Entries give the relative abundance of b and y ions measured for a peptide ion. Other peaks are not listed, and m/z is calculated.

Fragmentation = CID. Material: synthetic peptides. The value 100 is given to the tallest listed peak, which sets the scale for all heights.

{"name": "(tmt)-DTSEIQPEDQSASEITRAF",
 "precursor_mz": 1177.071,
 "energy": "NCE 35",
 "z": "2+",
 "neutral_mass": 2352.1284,
 "data": [
  {"mz": 1450.681, "intensity": 100, "annotation": "y13"},
  {"mz": 903.462, "intensity": 91, "annotation": "b6"},
  {"mz": 1109.559, "intensity": 89, "annotation": "y10"},
  {"mz": 1244.584, "intensity": 68, "annotation": "b9"},
  {"mz": 662.319, "intensity": 52, "annotation": "b4"},
  {"mz": 775.404, "intensity": 40, "annotation": "b5"},
  {"mz": 1059.013, "intensity": 24, "annotation": "b17++"},
  {"mz": 1224.585, "intensity": 19, "annotation": "y11"},
  {"mz": 1691.823, "intensity": 13, "annotation": "y15"},
  {"mz": 1094.532, "intensity": 11, "annotation": "b18++"},
  {"mz": 1129.557, "intensity": 11, "annotation": "b8"},
  {"mz": 981.500, "intensity": 10, "annotation": "y9"},
  {"mz": 533.277, "intensity": 9, "annotation": "b3"},
  {"mz": 1578.740, "intensity": 9, "annotation": "y14"},
  {"mz": 607.356, "intensity": 7, "annotation": "y5"},
  {"mz": 823.431, "intensity": 7, "annotation": "y7"},
  {"mz": 345.197, "intensity": 6, "annotation": "b1"},
  {"mz": 894.468, "intensity": 6, "annotation": "y8"},
  {"mz": 446.245, "intensity": 5, "annotation": "b2"},
  {"mz": 1372.643, "intensity": 5, "annotation": "b10"},
  {"mz": 1746.787, "intensity": 5, "annotation": "b14"},
  {"mz": 1907.898, "intensity": 5, "annotation": "y17"},
  {"mz": 1530.712, "intensity": 4, "annotation": "b12"},
  {"mz": 736.399, "intensity": 3, "annotation": "y6"},
  {"mz": 1353.628, "intensity": 3, "annotation": "y12"},
  {"mz": 1459.675, "intensity": 3, "annotation": "b11"},
  {"mz": 1820.866, "intensity": 3, "annotation": "y16"},
  {"mz": 1859.871, "intensity": 3, "annotation": "b15"},
  {"mz": 494.272, "intensity": 2, "annotation": "y4"},
  {"mz": 1000.515, "intensity": 2, "annotation": "b7"},
  {"mz": 1617.744, "intensity": 2, "annotation": "b13"}
]}

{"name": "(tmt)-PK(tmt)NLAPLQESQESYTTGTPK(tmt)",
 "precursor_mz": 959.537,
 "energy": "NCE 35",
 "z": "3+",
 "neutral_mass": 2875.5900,
 "data": [
  {"mz": 833.493, "intensity": 100, "annotation": "y6"},
  {"mz": 473.328, "intensity": 79, "annotation": "y2"},
  {"mz": 982.645, "intensity": 73, "annotation": "b5"},
  {"mz": 1202.642, "intensity": 61, "annotation": "b18++"},
  {"mz": 732.445, "intensity": 51, "annotation": "y5"},
  {"mz": 1083.588, "intensity": 40, "annotation": "y8"},
  {"mz": 631.398, "intensity": 37, "annotation": "y4"},
  {"mz": 897.512, "intensity": 36, "annotation": "b12++"},
  {"mz": 1073.083, "intensity": 35, "annotation": "b15++"},
  {"mz": 983.502, "intensity": 29, "annotation": "y16++"},
  {"mz": 1022.559, "intensity": 29, "annotation": "b14++"},
  {"mz": 996.556, "intensity": 27, "annotation": "y7"},
  {"mz": 725.445, "intensity": 24, "annotation": "b9++"},
  {"mz": 1212.631, "intensity": 20, "annotation": "y9"},
  {"mz": 911.608, "intensity": 18, "annotation": "b4"},
  {"mz": 660.924, "intensity": 16, "annotation": "b8++"},
  {"mz": 1123.607, "intensity": 16, "annotation": "b16++"},
  {"mz": 491.826, "intensity": 15, "annotation": "b5++"},
  {"mz": 376.276, "intensity": 12, "annotation": "y1"},
  {"mz": 768.961, "intensity": 12, "annotation": "b10++"},
  {"mz": 1152.118, "intensity": 12, "annotation": "b17++"},
  {"mz": 1192.782, "intensity": 11, "annotation": "b7"},
  {"mz": 574.376, "intensity": 9, "annotation": "y3"},
  {"mz": 941.028, "intensity": 9, "annotation": "b13++"},
  {"mz": 1427.722, "intensity": 9, "annotation": "y11"},
  {"mz": 456.308, "intensity": 8, "annotation": "b4++"},
  {"mz": 798.524, "intensity": 8, "annotation": "b3"},
  {"mz": 1320.840, "intensity": 8, "annotation": "b8"},
  {"mz": 1449.883, "intensity": 8, "annotation": "b9"},
  {"mz": 596.895, "intensity": 6, "annotation": "b7++"},
  {"mz": 714.364, "intensity": 6, "annotation": "y11++"},
  {"mz": 399.766, "intensity": 5, "annotation": "b3++"},
  {"mz": 1340.690, "intensity": 5, "annotation": "y10"},
  {"mz": 1556.764, "intensity": 5, "annotation": "y12"},
  {"mz": 540.352, "intensity": 4, "annotation": "b6++"},
  {"mz": 684.481, "intensity": 4, "annotation": "b2"},
  {"mz": 1536.915, "intensity": 4, "annotation": "b10"},
  {"mz": 1894.960, "intensity": 4, "annotation": "y15"},
  {"mz": 1079.698, "intensity": 2, "annotation": "b6"},
  {"mz": 1097.065, "intensity": 2, "annotation": "y18++"},
  {"mz": 1664.974, "intensity": 2, "annotation": "b11"},
  {"mz": 1684.823, "intensity": 2, "annotation": "y13"},
  {"mz": 842.915, "intensity": 1, "annotation": "y13++"},
  {"mz": 1794.016, "intensity": 1, "annotation": "b12"}
]}

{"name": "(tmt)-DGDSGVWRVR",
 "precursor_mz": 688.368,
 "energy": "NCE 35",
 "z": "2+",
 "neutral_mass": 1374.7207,
 "data": [
  {"mz": 517.246, "intensity": 100, "annotation": "b3"},
  {"mz": 859.490, "intensity": 71, "annotation": "y7"},
  {"mz": 516.273, "intensity": 64, "annotation": "y9++"},
  {"mz": 601.312, "intensity": 27, "annotation": "b9++"},
  {"mz": 345.197, "intensity": 24, "annotation": "b1"},
  {"mz": 430.288, "intensity": 17, "annotation": "y3"},
  {"mz": 661.299, "intensity": 16, "annotation": "b5"},
  {"mz": 1031.538, "intensity": 16, "annotation": "y9"},
  {"mz": 1201.616, "intensity": 6, "annotation": "b9"},
  {"mz": 616.368, "intensity": 4, "annotation": "y4"},
  {"mz": 760.367, "intensity": 4, "annotation": "b6"},
  {"mz": 274.187, "intensity": 3, "annotation": "y2"},
  {"mz": 402.219, "intensity": 3, "annotation": "b2"},
  {"mz": 551.778, "intensity": 3, "annotation": "b8++"},
  {"mz": 604.278, "intensity": 3, "annotation": "b4"},
  {"mz": 772.458, "intensity": 3, "annotation": "y6"},
  {"mz": 946.447, "intensity": 3, "annotation": "b7"},
  {"mz": 1102.548, "intensity": 3, "annotation": "b8"},
  {"mz": 358.222, "intensity": 1, "annotation": "y5++"},
  {"mz": 715.436, "intensity": 1, "annotation": "y5"},
  {"mz": 974.517, "intensity": 1, "annotation": "y8"}
]}

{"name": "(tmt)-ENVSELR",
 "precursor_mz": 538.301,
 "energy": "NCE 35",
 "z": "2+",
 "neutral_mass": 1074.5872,
 "data": [
  {"mz": 788.399, "intensity": 100, "annotation": "b5"},
  {"mz": 288.203, "intensity": 94, "annotation": "y2"},
  {"mz": 659.356, "intensity": 18, "annotation": "b4"},
  {"mz": 572.324, "intensity": 17, "annotation": "b3"},
  {"mz": 901.483, "intensity": 16, "annotation": "b6"},
  {"mz": 175.119, "intensity": 12, "annotation": "y1"},
  {"mz": 717.389, "intensity": 11, "annotation": "y6"},
  {"mz": 473.256, "intensity": 10, "annotation": "b2"},
  {"mz": 359.213, "intensity": 8, "annotation": "b1"},
  {"mz": 504.278, "intensity": 4, "annotation": "y4"},
  {"mz": 603.346, "intensity": 4, "annotation": "y5"},
  {"mz": 417.246, "intensity": 1, "annotation": "y3"}
]}

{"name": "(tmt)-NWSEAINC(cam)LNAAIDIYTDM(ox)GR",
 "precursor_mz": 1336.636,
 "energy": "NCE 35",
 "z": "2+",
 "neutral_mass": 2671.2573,
 "data": [
  {"mz": 1801.874, "intensity": 100, "annotation": "b14"},
  {"mz": 930.488, "intensity": 86, "annotation": "b6"},
  {"mz": 746.367, "intensity": 71, "annotation": "b4"},
  {"mz": 817.404, "intensity": 71, "annotation": "b5"},
  {"mz": 871.398, "intensity": 71, "annotation": "y7"},
  {"mz": 1241.583, "intensity": 57, "annotation": "y11"},
  {"mz": 1502.726, "intensity": 57, "annotation": "b11"},
  {"mz": 1686.847, "intensity": 57, "annotation": "b13"},
  {"mz": 1742.784, "intensity": 57, "annotation": "y15"},
  {"mz": 986.425, "intensity": 43, "annotation": "y8"},
  {"mz": 1044.531, "intensity": 43, "annotation": "b7"},
  {"mz": 1573.763, "intensity": 43, "annotation": "b12"},
  {"mz": 530.292, "intensity": 29, "annotation": "b2"},
  {"mz": 758.314, "intensity": 29, "annotation": "y6"},
  {"mz": 1099.509, "intensity": 29, "annotation": "y9"},
  {"mz": 1170.546, "intensity": 29, "annotation": "y10"},
  {"mz": 1204.562, "intensity": 29, "annotation": "b8"},
  {"mz": 1317.646, "intensity": 29, "annotation": "b9"},
  {"mz": 1431.689, "intensity": 29, "annotation": "b10"},
  {"mz": 1914.958, "intensity": 29, "annotation": "b15"},
  {"mz": 871.895, "intensity": 14, "annotation": "y15++"},
  {"mz": 1355.626, "intensity": 14, "annotation": "y12"},
  {"mz": 1628.741, "intensity": 14, "annotation": "y14"},
  {"mz": 1926.905, "intensity": 14, "annotation": "y17"}
]}

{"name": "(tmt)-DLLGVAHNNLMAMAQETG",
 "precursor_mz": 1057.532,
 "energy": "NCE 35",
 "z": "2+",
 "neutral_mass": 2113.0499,
 "data": [
  {"mz": 969.492, "intensity": 100, "annotation": "b16++"},
  {"mz": 739.903, "intensity": 98, "annotation": "b12++"},
  {"mz": 904.971, "intensity": 68, "annotation": "b15++"},
  {"mz": 805.423, "intensity": 57, "annotation": "b13++"},
  {"mz": 840.942, "intensity": 57, "annotation": "b14++"},
  {"mz": 1020.016, "intensity": 41, "annotation": "b17++"},
  {"mz": 638.864, "intensity": 35, "annotation": "b10++"},
  {"mz": 704.384, "intensity": 35, "annotation": "b11++"},
  {"mz": 727.455, "intensity": 34, "annotation": "b5"},
  {"mz": 798.492, "intensity": 31, "annotation": "b6"},
  {"mz": 1407.762, "intensity": 29, "annotation": "b11"},
  {"mz": 1276.721, "intensity": 27, "annotation": "b10"},
  {"mz": 1478.799, "intensity": 25, "annotation": "b12"},
  {"mz": 935.551, "intensity": 18, "annotation": "b7"},
  {"mz": 1609.839, "intensity": 16, "annotation": "b13"},
  {"mz": 582.322, "intensity": 15, "annotation": "b9++"},
  {"mz": 628.387, "intensity": 13, "annotation": "b4"},
  {"mz": 1680.876, "intensity": 13, "annotation": "b14"},
  {"mz": 1316.572, "intensity": 11, "annotation": "y12"},
  {"mz": 571.365, "intensity": 10, "annotation": "b3"},
  {"mz": 1163.637, "intensity": 10, "annotation": "b9"},
  {"mz": 1387.609, "intensity": 10, "annotation": "y13"},
  {"mz": 1543.699, "intensity": 7, "annotation": "y15"},
  {"mz": 345.197, "intensity": 6, "annotation": "b1"},
  {"mz": 1769.867, "intensity": 6, "annotation": "y17"},
  {"mz": 458.281, "intensity": 5, "annotation": "b2"},
  {"mz": 707.303, "intensity": 4, "annotation": "y7"},
  {"mz": 838.343, "intensity": 4, "annotation": "y8"},
  {"mz": 636.266, "intensity": 3, "annotation": "y6"},
  {"mz": 434.188, "intensity": 2, "annotation": "y4"},
  {"mz": 505.225, "intensity": 2, "annotation": "y5"},
  {"mz": 885.437, "intensity": 2, "annotation": "y17++"},
  {"mz": 951.427, "intensity": 2, "annotation": "y9"},
  {"mz": 1179.513, "intensity": 2, "annotation": "y11"},
  {"mz": 1656.783, "intensity": 2, "annotation": "y16"},
  {"mz": 1486.678, "intensity": 1, "annotation": "y14"}
]}

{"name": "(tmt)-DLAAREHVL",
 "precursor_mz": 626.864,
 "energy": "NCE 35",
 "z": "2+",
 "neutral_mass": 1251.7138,
 "data": [
  {"mz": 561.317, "intensity": 100, "annotation": "b8++"},
  {"mz": 511.783, "intensity": 61, "annotation": "b7++"},
  {"mz": 345.197, "intensity": 37, "annotation": "b1"},
  {"mz": 908.531, "intensity": 34, "annotation": "y8"},
  {"mz": 795.447, "intensity": 17, "annotation": "y7"},
  {"mz": 443.253, "intensity": 15, "annotation": "b6++"},
  {"mz": 497.272, "intensity": 14, "annotation": "y4"},
  {"mz": 529.318, "intensity": 11, "annotation": "b3"},
  {"mz": 378.732, "intensity": 10, "annotation": "b5++"},
  {"mz": 458.281, "intensity": 10, "annotation": "b2"},
  {"mz": 600.355, "intensity": 8, "annotation": "b4"},
  {"mz": 724.410, "intensity": 8, "annotation": "y6"},
  {"mz": 756.457, "intensity": 7, "annotation": "b5"},
  {"mz": 885.499, "intensity": 7, "annotation": "b6"},
  {"mz": 1022.558, "intensity": 5, "annotation": "b7"},
  {"mz": 249.140, "intensity": 4, "annotation": "y4++"},
  {"mz": 368.229, "intensity": 4, "annotation": "y3"},
  {"mz": 653.373, "intensity": 4, "annotation": "y5"},
  {"mz": 231.170, "intensity": 2, "annotation": "y2"}
]}